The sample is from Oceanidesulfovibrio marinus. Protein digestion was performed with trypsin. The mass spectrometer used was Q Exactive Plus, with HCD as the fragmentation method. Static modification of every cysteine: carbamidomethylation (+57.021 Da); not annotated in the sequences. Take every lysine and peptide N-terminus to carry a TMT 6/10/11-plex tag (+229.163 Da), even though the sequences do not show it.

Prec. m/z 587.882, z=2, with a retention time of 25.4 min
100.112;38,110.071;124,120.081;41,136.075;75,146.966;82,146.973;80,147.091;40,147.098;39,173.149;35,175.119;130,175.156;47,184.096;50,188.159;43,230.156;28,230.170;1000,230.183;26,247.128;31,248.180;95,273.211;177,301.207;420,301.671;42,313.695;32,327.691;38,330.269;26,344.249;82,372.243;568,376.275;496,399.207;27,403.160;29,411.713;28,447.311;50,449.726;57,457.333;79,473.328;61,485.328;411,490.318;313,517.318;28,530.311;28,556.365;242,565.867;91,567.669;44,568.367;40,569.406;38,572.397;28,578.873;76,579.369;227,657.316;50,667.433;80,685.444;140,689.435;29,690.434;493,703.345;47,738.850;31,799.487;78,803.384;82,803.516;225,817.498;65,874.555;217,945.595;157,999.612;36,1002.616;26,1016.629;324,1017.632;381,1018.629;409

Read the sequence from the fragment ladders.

The precursor, m/z 587.882 with charge state 2+, has neutral mass 1173.749 Da.

y ions in order from the C-terminus, measured from water plus a proton (19.018):
y1 376.275: +357.257 = K(+229.16)
y2 490.318: +114.043 = N
y4 690.434: +200.116 = a gap, perhaps L/I + S, or T + V
y5 803.516: +113.082 = L/I
y6 874.555: +71.039 = A
Subtracting the last y ion from MH+: 300.20 = A with the terminal +229.16

Reading from the N-terminal end, the b series starts at a proton (1.007):
b1 301.207: +300.200 = A with the terminal +229.16
b2 372.243: +71.036 = A
b3 485.328: +113.085 = L/I
b5 685.444: +200.116 = a gap, perhaps L/I + S, or T + V
b6 799.487: +114.043 = N
MH+ minus water minus the last b ion: 357.26 = K(+229.16)

From these steps alone: AAL{200.116}NK. L is written for L/I.

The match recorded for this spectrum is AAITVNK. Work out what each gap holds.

TV weighs 200.116, for the gap of 200.116.
Total: 1173.749 Da calculated, 1173.749 Da from the precursor.

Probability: 0.98
Identified fragments: y1 376.275 | y2 490.318 | y4 690.434 | y5 803.516 | y6 874.555 | b1 301.207 | b2 372.243 | b3 485.328 | b5 685.444 | b6 799.487 | b4-H2O 568.367 | b5-H2O 667.433 | a1 273.211 | a2 344.249 | a3 457.333 | p-H2O^2 578.873 | p-NH3^2 579.369 | cleaved tag 230.170